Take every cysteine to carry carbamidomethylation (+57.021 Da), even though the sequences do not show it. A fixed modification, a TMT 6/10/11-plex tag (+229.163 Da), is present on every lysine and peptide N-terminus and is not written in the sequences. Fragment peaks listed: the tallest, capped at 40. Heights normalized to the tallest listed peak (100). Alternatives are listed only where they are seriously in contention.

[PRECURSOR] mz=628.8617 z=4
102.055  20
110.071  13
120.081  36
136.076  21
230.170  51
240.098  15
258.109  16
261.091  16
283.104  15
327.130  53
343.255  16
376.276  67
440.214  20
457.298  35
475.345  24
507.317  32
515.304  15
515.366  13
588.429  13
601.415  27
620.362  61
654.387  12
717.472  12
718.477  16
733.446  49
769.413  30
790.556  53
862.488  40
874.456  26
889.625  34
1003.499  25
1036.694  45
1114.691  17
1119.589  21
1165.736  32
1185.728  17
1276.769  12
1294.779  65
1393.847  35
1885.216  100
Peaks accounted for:
ion	m/z
y1	376.276
y7	1294.779
b3	620.362
y3	790.556
tag ion	230.170
b4	733.446
y5	1036.694
b5	862.488
imm(F)	120.081
b2	457.298
y8	1393.847
y4	889.625
y6	1165.736
imm(Y)	136.076
b7	1119.589
imm(E)	102.055
internal EQ	258.109
internal EQ-H2O	240.098
y7-H2O	1276.769
Top hit: VQYLEQEVEEFVGKK (prob. 99%)
Calculated mass: 2511.4193 Da; Precursor error: -0.6 ppm; Stretches of unproven order: V1-Q2, Q6-E7, G13-K14

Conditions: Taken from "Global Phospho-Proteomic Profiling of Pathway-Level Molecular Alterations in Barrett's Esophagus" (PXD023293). The sample was obtained from Homo sapiens. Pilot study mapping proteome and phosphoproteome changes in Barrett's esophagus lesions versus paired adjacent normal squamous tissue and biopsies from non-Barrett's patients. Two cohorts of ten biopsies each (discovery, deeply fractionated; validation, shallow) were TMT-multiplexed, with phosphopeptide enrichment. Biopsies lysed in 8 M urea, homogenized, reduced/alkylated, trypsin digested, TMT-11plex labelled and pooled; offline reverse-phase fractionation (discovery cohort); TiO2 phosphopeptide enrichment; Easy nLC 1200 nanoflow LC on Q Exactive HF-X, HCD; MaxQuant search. Sample conditions: material: esophageal biopsy; multiplexed: Barrett's esophagus, paired adjacent normal and non-Barrett's control biopsies. Protease for the digest: trypsin. What were the spectra measured on? Q Exactive HF-X. Where isotope peaks gave a fragment's charge, it was converted to its singly charged m/z.